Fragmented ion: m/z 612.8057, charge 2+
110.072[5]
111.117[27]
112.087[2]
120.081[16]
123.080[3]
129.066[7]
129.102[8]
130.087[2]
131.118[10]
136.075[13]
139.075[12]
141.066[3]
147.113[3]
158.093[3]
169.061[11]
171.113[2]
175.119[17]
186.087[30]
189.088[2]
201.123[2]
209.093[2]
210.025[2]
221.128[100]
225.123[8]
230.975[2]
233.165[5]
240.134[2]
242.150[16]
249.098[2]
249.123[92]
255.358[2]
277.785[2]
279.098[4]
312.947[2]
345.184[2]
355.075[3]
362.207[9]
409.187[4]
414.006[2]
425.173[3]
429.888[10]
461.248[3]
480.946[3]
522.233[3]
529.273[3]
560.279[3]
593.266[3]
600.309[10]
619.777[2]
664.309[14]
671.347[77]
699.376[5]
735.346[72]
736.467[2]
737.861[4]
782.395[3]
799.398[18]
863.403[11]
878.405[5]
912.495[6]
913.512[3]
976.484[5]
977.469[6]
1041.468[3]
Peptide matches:
1) TFIQPTQSM[Oxidation]R | 99%
Modifications: oxidation on M9; Monoisotopic mass: 1223.5969 Da; Mass error: -0.0 ppm; Explained intensity: 62%; Bonds covered: 5 of 9; From protein: Amidophosphoribosyltransferase (purF, Q55038); Position in protein: 344-353; Organism: Synechococcus elongatus; Neutral mass: 1223.597 Da
Assignments:
mz,ion
221.13,a2
249.12,b2
671.35,b6-NH3
735.35,y6
799.40,b7-NH3
175.12,y1
120.08,Imm-F
242.15,internal IQ
863.40,y7
362.21,b3
912.50,y8-CH4SO
976.48,y8
409.19,y3
158.09,y1-NH3
112.09,Imm-R-NH3

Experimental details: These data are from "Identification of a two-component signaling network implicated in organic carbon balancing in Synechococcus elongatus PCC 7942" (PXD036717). The sample under study is from Synechococcus elongatus PCC 7942 = FACHB-805. The proteins underwent trypsin digestion. The mass spectrometer was Q Exactive. Peaks come from MaxQuant's processed lists, in which most multiply charged fragments are given as 1+.